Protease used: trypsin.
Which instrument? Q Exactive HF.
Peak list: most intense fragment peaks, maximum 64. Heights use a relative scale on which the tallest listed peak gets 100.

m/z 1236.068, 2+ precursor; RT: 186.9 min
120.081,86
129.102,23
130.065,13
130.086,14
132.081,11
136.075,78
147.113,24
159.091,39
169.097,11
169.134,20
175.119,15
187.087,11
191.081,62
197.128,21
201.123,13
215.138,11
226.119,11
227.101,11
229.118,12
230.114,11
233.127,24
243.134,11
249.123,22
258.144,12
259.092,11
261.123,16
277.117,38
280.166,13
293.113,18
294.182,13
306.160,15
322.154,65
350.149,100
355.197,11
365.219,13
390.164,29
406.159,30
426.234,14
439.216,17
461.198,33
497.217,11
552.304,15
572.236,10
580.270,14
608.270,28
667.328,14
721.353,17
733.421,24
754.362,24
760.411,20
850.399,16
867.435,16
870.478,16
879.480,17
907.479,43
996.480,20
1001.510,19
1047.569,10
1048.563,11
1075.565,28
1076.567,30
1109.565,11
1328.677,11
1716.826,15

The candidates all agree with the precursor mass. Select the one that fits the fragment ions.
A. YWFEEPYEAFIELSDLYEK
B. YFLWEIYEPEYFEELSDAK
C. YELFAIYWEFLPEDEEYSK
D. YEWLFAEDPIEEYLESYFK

Answer: A (YWFEEPYEAFIELSDLYEK).

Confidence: 99%
Peak assignments:
120.081 imm. F
129.102 y1-H2O
130.086 y1-NH3
136.075 imm. Y
147.113 y1
159.091 imm. W
258.144 y2-H2O
322.154 a2
350.149 b2
390.164 internal-EPY
406.159 internal-FEE
439.216 y3
461.198 internal-PYEA
497.217 b3
552.304 y4
608.270 internal-PYEAF
667.328 y5
721.353 internal-PYEAFI
754.362 y6
850.399 y14-NH3 2+
867.435 y7
996.480 y8
1109.565 y9
1716.826 y14